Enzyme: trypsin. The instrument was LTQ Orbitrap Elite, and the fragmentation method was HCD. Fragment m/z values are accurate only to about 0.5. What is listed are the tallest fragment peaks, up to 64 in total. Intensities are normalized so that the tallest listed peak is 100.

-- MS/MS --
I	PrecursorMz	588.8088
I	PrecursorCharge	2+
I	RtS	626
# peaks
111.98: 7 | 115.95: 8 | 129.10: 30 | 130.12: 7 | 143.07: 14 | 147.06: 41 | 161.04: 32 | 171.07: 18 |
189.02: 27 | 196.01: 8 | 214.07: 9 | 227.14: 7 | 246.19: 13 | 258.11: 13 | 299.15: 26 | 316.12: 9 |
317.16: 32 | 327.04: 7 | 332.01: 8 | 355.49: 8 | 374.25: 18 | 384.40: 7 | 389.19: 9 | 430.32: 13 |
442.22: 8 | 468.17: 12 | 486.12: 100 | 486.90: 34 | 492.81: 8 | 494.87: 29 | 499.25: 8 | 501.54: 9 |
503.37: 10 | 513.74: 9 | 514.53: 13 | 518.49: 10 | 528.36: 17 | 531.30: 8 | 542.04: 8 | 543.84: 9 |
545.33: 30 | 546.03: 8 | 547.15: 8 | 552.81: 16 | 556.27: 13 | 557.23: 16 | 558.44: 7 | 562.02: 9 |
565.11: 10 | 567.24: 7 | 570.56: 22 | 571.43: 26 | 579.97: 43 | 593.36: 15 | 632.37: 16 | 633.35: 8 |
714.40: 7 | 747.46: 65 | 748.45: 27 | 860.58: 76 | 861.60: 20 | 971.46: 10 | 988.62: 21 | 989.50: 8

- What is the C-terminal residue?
  Lysine, i.e. K.

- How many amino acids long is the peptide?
  A total of 10 residues.

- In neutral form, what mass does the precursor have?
  In daltons, 1175.603, from (m/z − 1.00728) × 2.

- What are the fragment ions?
  147.06 -> y1 +K, 246.19 -> y2 +V, 374.25 -> y3 +K, 503.37 -> y4 +E, 632.37 -> y5 +E, 747.46 -> y6 +D, 860.58 -> y7 +I, 988.62 -> y8 +Q, 494.87 -> y8++, 189.02 -> b2 +ST, 317.16 -> b3 +Q, 430.32 -> b4 +I, 129.10 -> y1-H2O, 971.46 -> y8-NH3, 171.07 -> b2-H2O, 299.15 -> b3-H2O, 528.36 -> b5-NH3, 161.04 -> a2, 545.33 -> b5 or y9++, 579.97 -> parent-H2O++, 633.35 -> y5 isotope, 748.45 -> y6 isotope, 861.60 -> y7 isotope, 989.50 -> y8 isotope

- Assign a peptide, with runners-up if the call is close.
  #1 STQIDEEKVK [99%]

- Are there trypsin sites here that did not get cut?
  1 left uncut: after K8.

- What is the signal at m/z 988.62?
  Identity of m/z 988.62: y8 - the last 8 residues (QIDEEKVK), charge 1+.